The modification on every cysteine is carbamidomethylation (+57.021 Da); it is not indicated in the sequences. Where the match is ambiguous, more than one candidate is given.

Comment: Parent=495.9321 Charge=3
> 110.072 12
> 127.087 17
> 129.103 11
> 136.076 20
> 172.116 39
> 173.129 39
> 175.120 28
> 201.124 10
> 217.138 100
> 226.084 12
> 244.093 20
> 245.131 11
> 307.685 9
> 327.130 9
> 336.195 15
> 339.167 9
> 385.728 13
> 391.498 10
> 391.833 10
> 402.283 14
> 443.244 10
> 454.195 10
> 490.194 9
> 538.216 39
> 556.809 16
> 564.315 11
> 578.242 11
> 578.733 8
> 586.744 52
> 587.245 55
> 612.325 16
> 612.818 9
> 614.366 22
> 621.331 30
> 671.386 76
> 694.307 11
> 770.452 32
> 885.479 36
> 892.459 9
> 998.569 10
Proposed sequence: MIENLDVGPDKVR 99%
Modifications: none
Formula: C63H108N18O21S
Calculated mass: 1484.7657 Da
Explained intensity: 54%
Bonds covered: 9 of 12
Protein match: Collagen alpha-3(VI) chain isoform X2 (COL6A3, A0A6J0UD58)
Position in protein: 1059-1071
Neutral mass: 1484.774 Da
Interpreted peaks:
y1	175.120
y3	402.283
y5	614.366
y5^2	307.685
y6	671.386
y6^2	336.195
y7	770.452
y7^2	385.728
y8	885.479
y8^2	443.244
y9	998.569
y10^2	556.809
y11^2	621.331
b2	245.131
y11-H2O^2	612.325
y11-NH3^2	612.818
a2	217.138
int EN-H2O	226.084
int EN	244.093

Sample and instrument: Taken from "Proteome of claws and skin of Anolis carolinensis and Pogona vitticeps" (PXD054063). The study's record names Anolis carolinensis and Pogona vitticeps. Proteins were digested with trypsin. MS instrument: Orbitrap Exploris 480 | fragmentation: HCD.